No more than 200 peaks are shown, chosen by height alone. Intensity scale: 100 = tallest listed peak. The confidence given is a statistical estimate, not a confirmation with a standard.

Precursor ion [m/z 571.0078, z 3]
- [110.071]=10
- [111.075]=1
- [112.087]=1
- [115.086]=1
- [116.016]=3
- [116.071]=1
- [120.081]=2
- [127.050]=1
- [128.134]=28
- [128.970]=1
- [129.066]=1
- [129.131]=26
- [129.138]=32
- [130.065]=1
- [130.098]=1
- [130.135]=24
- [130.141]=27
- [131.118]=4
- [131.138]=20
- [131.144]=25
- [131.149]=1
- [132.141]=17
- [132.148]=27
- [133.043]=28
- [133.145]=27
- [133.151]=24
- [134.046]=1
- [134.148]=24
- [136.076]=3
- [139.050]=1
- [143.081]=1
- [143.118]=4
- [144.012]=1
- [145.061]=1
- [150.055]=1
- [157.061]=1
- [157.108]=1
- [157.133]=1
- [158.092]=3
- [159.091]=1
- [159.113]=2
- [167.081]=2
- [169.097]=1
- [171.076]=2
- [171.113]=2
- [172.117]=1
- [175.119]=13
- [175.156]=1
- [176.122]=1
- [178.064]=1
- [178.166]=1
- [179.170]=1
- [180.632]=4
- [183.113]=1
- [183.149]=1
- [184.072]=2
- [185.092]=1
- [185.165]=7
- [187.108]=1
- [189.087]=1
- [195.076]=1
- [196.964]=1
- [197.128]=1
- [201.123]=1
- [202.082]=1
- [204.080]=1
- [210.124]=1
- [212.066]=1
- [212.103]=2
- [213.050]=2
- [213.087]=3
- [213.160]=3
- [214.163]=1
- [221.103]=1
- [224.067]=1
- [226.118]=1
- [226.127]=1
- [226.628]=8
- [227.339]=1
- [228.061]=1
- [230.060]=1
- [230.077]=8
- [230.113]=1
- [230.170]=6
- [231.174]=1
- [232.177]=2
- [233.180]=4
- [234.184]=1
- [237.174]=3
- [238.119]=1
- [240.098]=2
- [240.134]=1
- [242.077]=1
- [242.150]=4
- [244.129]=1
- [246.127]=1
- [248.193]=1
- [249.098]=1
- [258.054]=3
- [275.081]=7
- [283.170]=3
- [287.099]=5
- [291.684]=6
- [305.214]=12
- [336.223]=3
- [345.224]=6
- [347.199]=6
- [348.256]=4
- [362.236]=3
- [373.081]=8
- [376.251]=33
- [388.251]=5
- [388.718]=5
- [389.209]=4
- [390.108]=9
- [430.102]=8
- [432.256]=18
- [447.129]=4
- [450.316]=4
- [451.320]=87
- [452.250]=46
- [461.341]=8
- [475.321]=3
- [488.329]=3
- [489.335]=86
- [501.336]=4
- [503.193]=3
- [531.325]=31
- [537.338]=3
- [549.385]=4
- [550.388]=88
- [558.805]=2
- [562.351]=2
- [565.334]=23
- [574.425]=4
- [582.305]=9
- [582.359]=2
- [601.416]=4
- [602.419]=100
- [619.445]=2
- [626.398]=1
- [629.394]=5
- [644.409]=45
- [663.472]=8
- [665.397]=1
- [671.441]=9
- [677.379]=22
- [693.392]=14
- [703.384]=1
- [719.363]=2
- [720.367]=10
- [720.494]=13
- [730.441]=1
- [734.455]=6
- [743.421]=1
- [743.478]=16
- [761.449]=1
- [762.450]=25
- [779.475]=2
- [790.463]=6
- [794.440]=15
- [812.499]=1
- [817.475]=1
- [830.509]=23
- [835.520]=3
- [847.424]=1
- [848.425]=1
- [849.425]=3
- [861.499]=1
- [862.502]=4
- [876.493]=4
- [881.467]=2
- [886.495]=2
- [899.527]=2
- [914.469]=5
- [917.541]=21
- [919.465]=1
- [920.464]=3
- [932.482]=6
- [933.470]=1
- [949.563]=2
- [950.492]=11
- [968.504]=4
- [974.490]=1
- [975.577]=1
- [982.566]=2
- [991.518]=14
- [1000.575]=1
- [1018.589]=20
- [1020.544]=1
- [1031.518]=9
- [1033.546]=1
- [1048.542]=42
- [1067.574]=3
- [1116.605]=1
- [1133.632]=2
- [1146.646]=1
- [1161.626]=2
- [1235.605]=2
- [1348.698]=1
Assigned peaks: 451.320 is y1; 550.388 is y2; 663.472 is y3; 720.494 is y4; 835.520 is y5; 949.563 is y6; 376.251 is b1; 489.335 is b2; 602.419 is b3; 762.450 is b4; 876.493 is b5; 991.518 is b6; 1048.542 is b7; 1161.626 is b8; 974.490 is b6-NH3; 1031.518 is b7-NH3; 348.256 is a1; 461.341 is a2; 574.425 is a3; 734.455 is a4; 1020.544 is a7; 1133.632 is a8; 565.334 is precursor-NH3^3; 143.118 is int(GL-CO); 171.113 is int(GL); 185.165 is int(LV-CO); 202.082 is int(ND-CO); 213.160 is int(LV); 230.077 is int(ND); 275.081 is int(C[Carbamidomethyl]N); 287.099 is int(NDG); 390.108 is int(C[Carbamidomethyl]ND); 447.129 is int(C[Carbamidomethyl]NDG); 503.193 is int(LC[Carbamidomethyl]ND); 133.043 is Imm-C(cam); 305.214 is cleaved tag; 128.134 is reporter ion; 129.131 is reporter ion; 129.138 is reporter ion; 130.135 is reporter ion; 130.141 is reporter ion; 131.138 is reporter ion; 131.144 is reporter ion; 131.149 is reporter ion; 132.141 is reporter ion; 132.148 is reporter ion; 133.145 is reporter ion; 133.151 is reporter ion; 134.148 is reporter ion; 134.046 is Imm-C(cam) iso1; 172.117 is int(GL) iso1; 214.163 is int(LV) iso1
Assignment: [TMTpro]-AILC[Carbamidomethyl]NDGLVK[TMTpro]
Estimated confidence: 99%
Mods: a TMTpro tag on the N-terminus, carbamidomethylation on C4 and a TMTpro tag on K10 | Molecular formula: C63[13C]14H133N15[15N]4O21S | Calculated mass: 1709.9995 Da | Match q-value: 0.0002 | Source protein: PRKCA-binding protein (Pick1, Q9EP80) | Residues: 142-151 | Organism: Rattus norvegicus | Order taken from the database: none
Probably mixed in: [TMTpro]-M[Oxidation]LQTSSVLVSGLR (3+), giving 175.119 is y1; 345.224 is y3; 432.256 is y4; 531.325 is y5; 644.409 is y6; 693.392 is b3; 743.478 is y7; 794.440 is b4; 830.509 is y8; 881.467 is b5; 917.541 is y9; 968.504 is b6; 1018.589 is y10; 1067.574 is b7; 1146.646 is y11

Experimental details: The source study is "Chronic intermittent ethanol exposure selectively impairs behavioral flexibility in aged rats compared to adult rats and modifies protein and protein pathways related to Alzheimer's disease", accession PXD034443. organism=Rattus norvegicus. Recorded for this sample: material: hippocampus; time: aged (70 weeks old at start); tmt mix: ethanol gavage and water gavage rats; fraction: 10. The sample was digested using trypsin. The measurements were made on Q Exactive HF.